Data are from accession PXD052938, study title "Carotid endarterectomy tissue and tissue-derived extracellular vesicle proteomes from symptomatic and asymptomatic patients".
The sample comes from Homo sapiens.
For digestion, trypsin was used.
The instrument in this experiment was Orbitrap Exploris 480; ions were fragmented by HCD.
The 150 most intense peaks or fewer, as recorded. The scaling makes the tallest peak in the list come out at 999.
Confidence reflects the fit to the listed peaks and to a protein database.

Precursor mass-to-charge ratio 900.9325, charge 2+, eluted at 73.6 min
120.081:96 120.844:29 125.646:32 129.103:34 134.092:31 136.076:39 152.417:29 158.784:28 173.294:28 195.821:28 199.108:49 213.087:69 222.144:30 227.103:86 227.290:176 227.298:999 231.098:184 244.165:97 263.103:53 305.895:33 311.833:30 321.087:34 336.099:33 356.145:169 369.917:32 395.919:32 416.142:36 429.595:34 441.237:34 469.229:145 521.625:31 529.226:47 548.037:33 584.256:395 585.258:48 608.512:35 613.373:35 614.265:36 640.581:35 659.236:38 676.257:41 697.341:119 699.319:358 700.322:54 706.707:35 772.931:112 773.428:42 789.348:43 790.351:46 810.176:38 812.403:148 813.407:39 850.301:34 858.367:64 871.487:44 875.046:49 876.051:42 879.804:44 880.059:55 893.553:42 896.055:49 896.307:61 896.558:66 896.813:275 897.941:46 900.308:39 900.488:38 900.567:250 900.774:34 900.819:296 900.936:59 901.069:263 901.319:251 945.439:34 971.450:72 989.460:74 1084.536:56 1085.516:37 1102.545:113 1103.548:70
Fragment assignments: 231.098 -> y2; 699.319 -> y6; 812.403 -> y7; 416.142 -> b4; 529.226 -> b5; 676.257 -> b6; 789.348 -> b7; 989.460 -> b9; 1102.545 -> b10; 213.087 -> y2-H2O; 584.256 -> y5-H2O; 659.236 -> b6-NH3; 971.450 -> b9-H2O; 1084.536 -> b10-H2O; 1085.516 -> b10-NH3; 900.936 -> parent++; 356.145 -> internal-PEE; 469.229 -> internal-IPEE; 585.258 -> y5-H2O isotope; 700.322 -> y6 isotope; 813.407 -> y7 isotope; 1103.548 -> b10 isotope
Suggested sequence: GNEDIM(ox)ITVIPEEIDP 90%
Molecular formula: C77H125N17O30S
Calculated mass: 1799.8499 Da
Mass error: +0.3 ppm
Explained intensity: 32%
Cleavages seen: 7 of 15
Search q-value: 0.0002
Protein match: Serine protease HTRA1 (HTRA1, Q92743)
Location: 465-480
Precursor neutral mass: 1799.850 Da